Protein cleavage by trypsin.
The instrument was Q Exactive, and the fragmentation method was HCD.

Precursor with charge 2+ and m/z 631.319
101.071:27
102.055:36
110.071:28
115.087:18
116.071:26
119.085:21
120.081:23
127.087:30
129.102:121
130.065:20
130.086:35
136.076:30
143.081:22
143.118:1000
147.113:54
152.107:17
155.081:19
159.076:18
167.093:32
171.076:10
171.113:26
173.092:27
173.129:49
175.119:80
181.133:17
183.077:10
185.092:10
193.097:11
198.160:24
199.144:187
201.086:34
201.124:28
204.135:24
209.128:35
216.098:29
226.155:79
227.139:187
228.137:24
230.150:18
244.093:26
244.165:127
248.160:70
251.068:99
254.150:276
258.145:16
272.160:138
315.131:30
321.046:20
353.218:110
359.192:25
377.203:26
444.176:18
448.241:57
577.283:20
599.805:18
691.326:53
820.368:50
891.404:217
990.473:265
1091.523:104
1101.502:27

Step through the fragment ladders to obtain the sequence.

The precursor ion at m/z 631.319 carries charge 2+, so its neutral mass is 1260.623 Da.

y series (read from the C-terminus; start 19.018, water plus a proton):
y1 147.113: +128.095 = K
y2 248.160: +101.047 = T
y3 377.203: +129.043 = E
y4 448.241: +71.038 = A
y5 577.283: +129.042 = E
y6 691.326: +114.043 = N
y7 820.368: +129.042 = E
y8 891.404: +71.036 = A
y9 990.473: +99.069 = V
y10 1091.523: +101.050 = T
Delta (MH+ - last y): 170.11 = L/I with the terminal +57.02

The b ions, taken from the N-terminus, build up from a proton (1.007):
b1 171.113: +170.106 = L/I with the terminal +57.02
b2 272.160: +101.047 = T

The match is [Carbamidomethyl]-LTVAENEAETK (calculated mass 1260.620 Da). Caveat: nothing in these steps tells L from I.

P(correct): 85%
Interpreted peaks: a1 143.118 | b2-18 254.150 | y9 990.473 | y8 891.404 | b2 272.160 | a2 244.165 | y1-18 129.102 | b3-18 353.218 | y10 1091.523 | y2 248.160 | y4 448.241 | y1 147.113 | y6 691.326 | y7 820.368 | internal-TV-28 173.129 | Imm-E 102.055 | y1-17 130.086 | internal-AE 201.086 | internal-AEN 315.131 | internal-EN-28 216.098 | internal-TV 201.124 | internal-AE-28 173.092 | b1 171.113 | y3 377.203 | internal-EN 244.093 | y3-18 359.192 | y5 577.283 | internal-AENE 444.176 | y2-18 230.150 | internal-AE-18 183.077